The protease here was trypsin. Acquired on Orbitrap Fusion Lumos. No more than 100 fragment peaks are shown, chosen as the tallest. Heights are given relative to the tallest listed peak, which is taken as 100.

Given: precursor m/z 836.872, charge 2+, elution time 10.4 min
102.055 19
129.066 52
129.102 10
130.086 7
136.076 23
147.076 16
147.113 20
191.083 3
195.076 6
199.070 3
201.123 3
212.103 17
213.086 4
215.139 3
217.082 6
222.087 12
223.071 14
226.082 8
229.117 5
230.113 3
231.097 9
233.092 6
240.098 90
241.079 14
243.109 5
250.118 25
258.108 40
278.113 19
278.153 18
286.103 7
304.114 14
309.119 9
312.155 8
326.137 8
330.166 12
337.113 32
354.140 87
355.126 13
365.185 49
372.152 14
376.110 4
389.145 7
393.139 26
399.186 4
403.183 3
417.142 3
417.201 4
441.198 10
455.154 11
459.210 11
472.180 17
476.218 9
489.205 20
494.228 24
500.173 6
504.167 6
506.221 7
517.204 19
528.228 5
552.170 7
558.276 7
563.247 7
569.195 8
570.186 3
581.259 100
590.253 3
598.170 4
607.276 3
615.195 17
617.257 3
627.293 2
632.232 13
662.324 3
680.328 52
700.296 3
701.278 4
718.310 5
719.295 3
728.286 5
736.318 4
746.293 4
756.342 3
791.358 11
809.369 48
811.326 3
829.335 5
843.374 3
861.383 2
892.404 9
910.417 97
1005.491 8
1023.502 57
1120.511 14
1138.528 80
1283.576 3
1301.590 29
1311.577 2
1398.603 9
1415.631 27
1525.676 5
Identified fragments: y1+ +K (147.113) | y2+ +M (278.153) | y3+ +S (365.185) | y4+ +E (494.228) | y5+ +S (581.259) | y6+ +V (680.328) | y7+ +E (809.369) | y8+ +T (910.417) | y9+ +L (1023.502) | y10+ +D (1138.528) | y11+ +Y (1301.590) | y12+ +N (1415.631) | b2+ +EQ (258.108) | b3+ +N (372.152) | y1-H2O+ (129.102) | y1-NH3+ (130.086) | y4-H2O+ (476.218) | y5-H2O+ (563.247) | y7-H2O+ (791.358) | y8-H2O+ (892.404) | y9-H2O+ (1005.491) | y10-H2O+ (1120.511) | y11-H2O+ (1283.576) | y12-NH3+ (1398.603) | y13-H2O+ (1525.676) | b2-H2O+ (240.098) | b2-NH3+ (241.079) | b3-H2O+ (354.140) | b3-NH3+ (355.126) | b4-H2O+ (517.204) | b5-H2O+ (632.232) | b6-NH3+ (746.293) | a1+ (102.055) | a2+ (230.113) | int. SE-H2O (199.070) | int. DL-CO (201.123) | int. TE-H2O (213.086) | int. LT (215.139) | int. SE (217.082) | int. DL (229.117) | int. TE (231.097) | int. QN (243.109) | int. NY-CO (250.118) | int. NY (278.113) | int. SES-H2O (286.103) | int. SES (304.114) | int. DLT-H2O (312.155) | int. DLT (330.166) | int. NYD (393.139) | int. VSES (403.183) | int. DLTE (459.210) | int. NYDL (506.221) | Y immonium (136.076)
Possible peptides: {"EQNYDLTEVSESMK": 0.99}
Formula: C69H109N17O29S
Monoisotopic mass: 1671.7298 Da
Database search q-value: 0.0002
Neutral mass: 1671.729 Da
Residues whose order the peaks leave open: E1-Q2